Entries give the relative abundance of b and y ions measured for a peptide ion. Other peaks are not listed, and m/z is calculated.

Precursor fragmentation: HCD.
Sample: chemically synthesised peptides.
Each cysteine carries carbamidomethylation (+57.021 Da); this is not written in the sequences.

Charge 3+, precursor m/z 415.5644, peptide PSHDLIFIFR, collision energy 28
161.5791 <1> "b3^2"
175.1190 <8> "y1"
218.1394 <2> "y3^2"
219.0926 <10> "b4^2"
275.6346 <14> "b5^2"
291.6736 <6> "y4^2"
322.1510 <2> "b3"
322.1874 <31> "y2"
332.1767 <2> "b6^2"
348.2156 <1> "y5^2"
405.7109 <1> "b7^2"
435.2714 <45> "y3"
437.1779 <40> "b4"
530.8005 <1> "y8^2"
550.2620 <57> "b5"
574.3166 <2> "y9^2"
582.3398 <100> "y4"
663.3461 <15> "b6"
695.4239 <12> "y5"
808.5080 <2> "y6"
810.4145 <3> "b7"
923.5349 <1> "y7"

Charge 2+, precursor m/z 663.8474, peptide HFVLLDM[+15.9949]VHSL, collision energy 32
110.0706 <97> "imm(H)"
132.1019 <8> "y1"
285.1346 <100> "b2"
356.1928 <34> "y3"
384.2030 <23> "b3"
497.2871 <14> "b4"
554.7841 <12> "b9^2"
598.3000 <9> "b10^2"
602.2966 <7> "y5"
610.3712 <8> "b5"
717.3236 <11> "y6"
725.3981 <15> "b6"
830.4077 <8> "y7"
872.4335 <15> "b7"
943.4918 <25> "y8"
971.5019 <19> "b8"
1042.5602 <29> "y9"
1189.6285 <14> "y10"

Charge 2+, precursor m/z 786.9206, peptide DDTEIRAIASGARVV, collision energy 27
217.1547 <1> "y2"
373.2558 <1> "y3"
461.1514 <3> "b4"
501.3144 <2> "y5"
556.8486 <28> "y11^2"
574.2355 <2> "b5"
588.3464 <2> "y6"
659.3835 <5> "y7"
671.8937 <100> "y13^2"
678.8469 <21> "b13^2"
728.3812 <10> "b14^2"
729.4072 <51> "y14^2"
730.3366 <3> "b6"
772.4676 <3> "y8"
843.5047 <7> "y9"
914.4578 <2> "b8"
985.4949 <1> "b9"

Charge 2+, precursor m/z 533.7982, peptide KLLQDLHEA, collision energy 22
219.0975 <9> "y2"
242.1863 <8> "b2"
355.2704 <6> "b3"
356.1565 <10> "y3"
413.2087 <1> "y7^2"
424.7531 <28> "b7^2"
469.2405 <27> "y4"
469.7507 <1> "y8^2"
483.3289 <3> "b4"
489.2744 <100> "b8^2"
584.2675 <7> "y5"
598.3559 <28> "b5"
711.4399 <8> "b6"
712.3260 <8> "y6"
825.4101 <23> "y7"
848.4988 <19> "b7"
938.4942 <19> "y8"

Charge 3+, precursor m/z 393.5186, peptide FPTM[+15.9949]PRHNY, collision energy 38
182.0812 <13> "y1"
245.1284 <2> "b2"
295.1457 <3> "y4^2"
296.1241 <8> "y2"
343.6721 <10> "y5^2"
417.1898 <5> "y6^2"
433.1830 <17> "y3"
467.7136 <6> "y7^2"
516.2400 <2> "y8^2"
589.2841 <16> "y4"
686.3369 <100> "y5"
833.3723 <10> "y6"
934.4200 <13> "y7"

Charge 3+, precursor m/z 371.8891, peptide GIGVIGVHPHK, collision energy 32
147.1128 <28> "y1"
171.1128 <30> "b2"
228.1343 <8> "b3"
284.1717 <37> "y2"
327.2027 <9> "b4"
337.6903 <18> "y6^2"
381.2245 <100> "y3"
394.2323 <32> "y7^2"
472.2773 <5> "y9^2"
518.2834 <11> "y4"
617.3518 <9> "y5"
674.3733 <87> "y6"
787.4573 <43> "y7"

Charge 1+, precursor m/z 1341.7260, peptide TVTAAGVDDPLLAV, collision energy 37
189.1234 <9> "y2"
201.1234 <100> "b2"
302.1711 <56> "b3"
302.2074 <10> "y3"
373.2082 <33> "b4"
444.2453 <12> "b5"
501.2667 <31> "b6"
512.3442 <7> "y5"
600.3351 <9> "b7"

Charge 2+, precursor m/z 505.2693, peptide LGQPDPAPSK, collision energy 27
147.1128 <1> "y1"
171.1128 <9> "b2"
234.1448 <1> "y2"
250.1474 <1> "y5^2"
299.1714 <32> "b3"
307.6609 <1> "y6^2"
331.1976 <17> "y3"
356.1872 <7> "y7^2"
396.2242 <1> "b4"
402.2347 <1> "y4"
420.2165 <3> "y8^2"
448.7273 <1> "y9^2"
499.2875 <34> "y5"
511.2511 <2> "b5"
614.3144 <3> "y6"
679.3409 <3> "b7"
711.3672 <100> "y7"
776.3937 <1> "b8"
839.4258 <1> "y8"
863.4258 <1> "b9"
896.4472 <10> "y9"

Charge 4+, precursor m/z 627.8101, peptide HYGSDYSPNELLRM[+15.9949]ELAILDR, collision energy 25
175.1190 <5> "y1"
258.6606 <4> "y4^2"
290.1459 <3> "y2"
301.1295 <3> "b2"
362.1403 <2> "b6^2"
403.2299 <14> "y3"
405.6563 <13> "b7^2"
445.1830 <2> "b4"
516.3140 <13> "y4"
560.2100 <16> "b5"
566.8108 <5> "y9^2"
566.9784 <100> "y14^3"
575.7255 <4> "b10^2"
587.3511 <23> "y5"
595.9891 <9> "y15^3"
623.3528 <17> "y10^2"
679.8948 <10> "y11^2"
700.4352 <2> "y6"
723.2733 <27> "b6"
744.4161 <10> "y12^2"
801.4376 <14> "y13^2"
810.3053 <38> "b7"
849.9640 <57> "y14^2"
893.4800 <5> "y15^2"
904.8990 <12> "b15^2"
961.4411 <3> "b16^2"
996.9597 <5> "b17^2"

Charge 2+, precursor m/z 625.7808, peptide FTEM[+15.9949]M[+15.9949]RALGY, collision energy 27
182.0812 <52> "y1"
239.1026 <97> "y2"
249.1234 <58> "b2"
352.1867 <21> "y3"
378.1660 <8> "b3"
414.6726 <17> "b6^2"
423.2238 <4> "y4"
437.2015 <8> "y7^2"
450.1911 <82> "b7^2"
501.7228 <28> "y8^2"
506.7332 <50> "b8^2"
525.2014 <7> "b4"
535.2439 <35> "b9^2"
552.2466 <40> "y9^2"
579.3250 <19> "y5"
672.2368 <2> "b5"
726.3604 <33> "y6"
828.3379 <10> "b6"
873.3958 <57> "y7"
899.3750 <43> "b7"
1002.4383 <100> "y8"
1012.4590 <47> "b8"
1069.4805 <18> "b9"
1103.4860 <34> "y9"

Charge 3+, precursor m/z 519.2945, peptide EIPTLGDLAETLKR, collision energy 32
175.1190 <12> "y1"
208.6526 <1> "y3^2"
243.1339 <17> "b2"
259.1765 <7> "y4^2"
303.2139 <6> "y2"
323.6978 <4> "y5^2"
340.1867 <1> "b3"
359.2163 <7> "y6^2"
415.7584 <15> "y7^2"
416.2980 <6> "y3"
441.2344 <1> "b4"
473.2718 <6> "y8^2"
501.7826 <47> "y9^2"
517.3456 <22> "y4"
558.3246 <70> "y10^2"
608.8484 <57> "y11^2"
646.3882 <28> "y5"
657.3748 <100> "y12^2"
717.4254 <29> "y6"
830.5094 <14> "y7"
945.5364 <7> "y8"
1002.5579 <31> "y9"
1115.6418 <16> "y10"
1216.6896 <7> "y11"

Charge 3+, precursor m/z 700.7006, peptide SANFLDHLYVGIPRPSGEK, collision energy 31
147.1128 <20> "y1"
159.0764 <31> "b2"
273.1194 <37> "b3"
385.7114 <23> "y7^2"
393.1825 <4> "b7^2"
420.1878 <18> "b4"
470.7642 <8> "y9^2"
517.2617 <12> "y5"
520.2984 <9> "y10^2"
533.2719 <3> "b5"
601.8300 <10> "y11^2"
658.3721 <13> "y12^2"
673.3628 <4> "y6"
726.9016 <38> "y13^2"
770.4155 <100> "y7"
784.4150 <35> "y14^2"
785.3577 <11> "b7"
840.9465 <31> "b15^2"
840.9570 <31> "y15^2"
883.4996 <12> "y8"
884.4625 <4> "b16^2"
898.4418 <20> "b8"
914.4912 <24> "y16^2"
940.5211 <67> "y9"
971.5127 <29> "y17^2"
977.4945 <17> "b18^2"
1039.5895 <34> "y10"
1061.5051 <12> "b9"
1160.5735 <6> "b10"
1202.6528 <47> "y11"
1217.5950 <22> "b11"
1315.7368 <14> "y12"

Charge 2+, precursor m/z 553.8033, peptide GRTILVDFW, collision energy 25
205.0972 <67> "y1"
320.7107 <1> "b6^2"
352.1656 <25> "y2"
378.2242 <5> "b7^2"
428.2616 <5> "b4"
451.7584 <3> "b8^2"
467.1925 <4> "y3"
541.3456 <16> "b5"
566.2609 <2> "y4"
640.4141 <34> "b6"
755.4410 <74> "b7"
902.5094 <100> "b8"